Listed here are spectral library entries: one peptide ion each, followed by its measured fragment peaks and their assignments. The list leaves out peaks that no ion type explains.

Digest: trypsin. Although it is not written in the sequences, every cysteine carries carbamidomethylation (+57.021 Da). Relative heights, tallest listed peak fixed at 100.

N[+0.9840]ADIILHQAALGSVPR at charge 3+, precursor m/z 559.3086
<pre>
515.293,100 = y5
601.317,79 = b12-NH3^2+
159.076,78 = a2
302.098,66 = b3
628.377,52 = y6
187.071,41 = b2
518.288,41 = y10^2+
770.454,40 = y8
898.508,34 = y9
699.414,33 = y7
110.071,33 = immonium H
272.171,24 = y2
1035.562,21 = y10
1048.536,20 = b10
251.150,20 = LH internal
255.144,18 = y2-NH3
631.872,11 = y12^2+ M+1
197.128,10 = VP internal
266.125,10 = HQ internal
977.501,10 = b9
458.271,9 = y4
342.201,9 = DII internal
631.366,9 = y12^2+
</pre>
ID confidence: 0.95

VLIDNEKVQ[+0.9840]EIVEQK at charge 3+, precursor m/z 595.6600
<pre>
185.165,100 = a2
213.159,50 = b2
129.102,42 = y1-H2O
786.908,39 = y13^2+
730.365,33 = y12^2+
973.519,30 = y8
874.449,27 = y7
147.113,26 = y1
386.203,25 = y3-H2O
258.144,25 = y2-NH3
275.171,21 = y2
503.281,18 = y4
130.086,17 = y1-NH3
672.852,16 = y11^2+
404.214,16 = y3
257.160,15 = y2-H2O
229.118,15 = ID internal
843.450,14 = y14^2+
201.123,14 = ID-CO internal
1101.610,13 = y9
472.204,11 = IDNE internal
745.404,10 = y6
778.400,9 = y13-NH3^2+
616.364,9 = y5
471.248,9 = VQ[+0.9840]EI internal
</pre>
ID confidence: 0.99